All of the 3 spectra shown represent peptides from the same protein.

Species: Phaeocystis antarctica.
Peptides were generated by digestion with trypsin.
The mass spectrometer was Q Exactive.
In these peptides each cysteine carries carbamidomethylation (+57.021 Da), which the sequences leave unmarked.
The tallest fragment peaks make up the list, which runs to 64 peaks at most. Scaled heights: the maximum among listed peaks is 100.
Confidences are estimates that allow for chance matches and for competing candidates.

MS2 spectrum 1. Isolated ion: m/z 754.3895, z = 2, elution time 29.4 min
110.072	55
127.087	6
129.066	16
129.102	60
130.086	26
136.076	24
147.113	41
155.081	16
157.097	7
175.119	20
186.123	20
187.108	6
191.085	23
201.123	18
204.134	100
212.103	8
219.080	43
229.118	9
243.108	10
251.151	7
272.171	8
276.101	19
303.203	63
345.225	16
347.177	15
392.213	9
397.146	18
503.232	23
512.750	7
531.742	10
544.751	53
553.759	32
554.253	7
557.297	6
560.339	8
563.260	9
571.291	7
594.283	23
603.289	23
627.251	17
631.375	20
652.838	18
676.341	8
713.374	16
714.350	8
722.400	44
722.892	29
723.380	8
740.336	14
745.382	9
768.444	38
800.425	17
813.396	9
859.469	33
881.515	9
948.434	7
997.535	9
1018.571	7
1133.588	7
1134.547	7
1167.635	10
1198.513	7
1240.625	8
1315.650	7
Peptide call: M(+15.99)AGVDHIHAGTVVGK (confidence 99%)
What each peak is: y1 at 147.113, y2 at 204.134, y3 at 303.203, y6 at 560.339, y7 at 631.375, y8 at 768.444, y9 at 881.515, y10 at 1018.571, y11 at 1133.588, b2 at 219.080, b3 at 276.101, b6 at 627.251, b7 at 740.336, b9 at 948.434, b10²⁺ at 503.232, b11²⁺ at 553.759, b12²⁺ at 603.289, y1-H2O at 129.102, y1-NH3 at 130.086, y2-H2O at 186.123, y2-NH3 at 187.108, b2-CH4SO at 155.081, b3-CH4SO at 212.103, b6-CH4SO at 563.260, b7-CH4SO at 676.341, b8-CH4SO at 813.396, b11-H2O²⁺ at 544.751, b12-H2O²⁺ at 594.283, a2 at 191.085, precursor-H2O²⁺ at 745.382, internal-AG at 129.066, internal-GV at 157.097, internal-TV at 201.123, internal-HI at 251.151, H immonium at 110.072

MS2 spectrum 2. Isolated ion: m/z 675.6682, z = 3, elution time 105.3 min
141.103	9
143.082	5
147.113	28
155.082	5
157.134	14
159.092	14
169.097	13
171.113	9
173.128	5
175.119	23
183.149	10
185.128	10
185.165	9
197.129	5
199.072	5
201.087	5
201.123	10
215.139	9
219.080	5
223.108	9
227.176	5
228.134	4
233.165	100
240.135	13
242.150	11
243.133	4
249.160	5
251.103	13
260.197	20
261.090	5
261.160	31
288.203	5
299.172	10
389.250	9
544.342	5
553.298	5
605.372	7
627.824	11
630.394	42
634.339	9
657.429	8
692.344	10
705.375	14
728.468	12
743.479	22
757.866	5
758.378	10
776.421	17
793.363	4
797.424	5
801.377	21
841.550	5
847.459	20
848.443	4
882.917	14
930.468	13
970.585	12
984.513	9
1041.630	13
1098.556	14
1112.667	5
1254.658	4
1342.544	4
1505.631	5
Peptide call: FLYSMEGVNHAAATSGEIK (confidence 90%)
What each peak is: y1 at 147.113, y2 at 260.197, y6 at 634.339, y7 at 705.375, y8 at 776.421, y9 at 847.459, y10 at 984.513, y11 at 1098.556, y13 at 1254.658, y13²⁺ at 627.824, y14²⁺ at 692.344, y15²⁺ at 757.866, y16²⁺ at 801.377, y17²⁺ at 882.917, b2 at 261.160, y18-H2O²⁺ at 930.468, a2 at 233.165, internal-AA at 143.082, internal-EI-CO at 215.139, internal-SM at 219.080, internal-YS-CO at 223.108, internal-EI at 243.133, internal-YS at 251.103, internal-ME at 261.090

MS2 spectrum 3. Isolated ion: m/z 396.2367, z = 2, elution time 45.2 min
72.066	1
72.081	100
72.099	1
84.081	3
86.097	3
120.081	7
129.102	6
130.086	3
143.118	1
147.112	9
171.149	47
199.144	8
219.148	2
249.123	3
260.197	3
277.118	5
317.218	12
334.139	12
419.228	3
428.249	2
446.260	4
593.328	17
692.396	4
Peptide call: VVFEGLK (confidence 99%)
What each peak is: y1 at 147.112, y2 at 260.197, y3 at 317.218, y4 at 446.260, y5 at 593.328, y6 at 692.396, b2 at 199.144, y1-H2O at 129.102, y1-NH3 at 130.086, y4-H2O at 428.249, a2 at 171.149, internal-FE-CO at 249.123, internal-FE at 277.118, internal-FEG at 334.139, V immonium at 72.081, K-NH3 immonium at 84.081, L/I immonium at 86.097, F immonium at 120.081

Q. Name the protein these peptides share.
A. Ribulose bisphosphate carboxylase large chain (rbcL, G9FID8).

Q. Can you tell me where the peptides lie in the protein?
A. VVFEGLK (192-198), FLYSMEGVNHAAATSGEIK (222-240), MAGVDHIHAGTVVGK (323-337).

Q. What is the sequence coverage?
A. The peptides include 41 of the 488 residues of the protein (8%).